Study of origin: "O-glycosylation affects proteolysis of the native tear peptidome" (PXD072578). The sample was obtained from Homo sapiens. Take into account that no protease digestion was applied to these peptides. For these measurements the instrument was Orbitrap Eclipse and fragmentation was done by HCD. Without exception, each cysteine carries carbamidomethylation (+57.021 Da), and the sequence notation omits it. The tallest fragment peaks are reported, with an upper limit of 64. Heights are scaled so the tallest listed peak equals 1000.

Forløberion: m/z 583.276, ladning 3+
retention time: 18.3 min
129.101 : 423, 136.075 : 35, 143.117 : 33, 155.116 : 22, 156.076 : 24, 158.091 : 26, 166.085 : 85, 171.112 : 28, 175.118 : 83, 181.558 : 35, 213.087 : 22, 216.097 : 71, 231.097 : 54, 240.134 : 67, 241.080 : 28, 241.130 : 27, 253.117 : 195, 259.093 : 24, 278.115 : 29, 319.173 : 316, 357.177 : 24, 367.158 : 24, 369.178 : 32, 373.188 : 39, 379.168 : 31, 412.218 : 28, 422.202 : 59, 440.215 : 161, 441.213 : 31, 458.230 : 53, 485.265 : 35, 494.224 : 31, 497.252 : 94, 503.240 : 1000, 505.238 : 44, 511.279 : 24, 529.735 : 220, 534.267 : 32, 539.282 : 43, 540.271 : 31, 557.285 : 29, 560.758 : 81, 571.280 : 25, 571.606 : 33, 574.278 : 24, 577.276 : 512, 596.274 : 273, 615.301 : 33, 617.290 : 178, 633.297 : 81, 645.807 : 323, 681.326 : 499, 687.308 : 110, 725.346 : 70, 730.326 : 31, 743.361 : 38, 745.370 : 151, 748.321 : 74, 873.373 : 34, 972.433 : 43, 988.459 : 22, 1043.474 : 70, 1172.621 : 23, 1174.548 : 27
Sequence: EEKAVADTRDQADGSR
Reliability: 0.99
Modifications: none
Chemical formula: C68H114N24O30
Theoretical neutral mass: 1746.8133 Da
Share of listed intensity explained: 69%
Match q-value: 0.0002
Species: Homo sapiens
Observed mass: 1746.806 Da
Residues whose order the peaks leave open: T8-R9, A12-D13, G14-S15
Assignments: {"y1": 175.118, "y3": 319.173, "y5": 505.238, "y5++": 253.117, "y6": 633.297, "y7": 748.321, "y9++": 503.240, "y10++": 560.758, "y11++": 596.274, "y12++": 645.807, "y13++": 681.326, "y14++": 745.370, "y14+++": 497.252, "b2": 259.093, "b4": 458.230, "b5": 557.285, "b7": 743.361, "y1-NH3": 158.091, "y7-H2O": 730.326, "y9-NH3": 988.459, "b2-H2O": 241.080, "b3-H2O": 369.178, "b4-H2O": 440.215, "b5-H2O": 539.282, "b5-NH3": 540.271, "b7-H2O": 725.346, "a2": 231.097, "precursor-H2O+++": 577.276, "internal AV-CO": 143.117, "internal AV": 171.112, "internal AVAD": 357.177}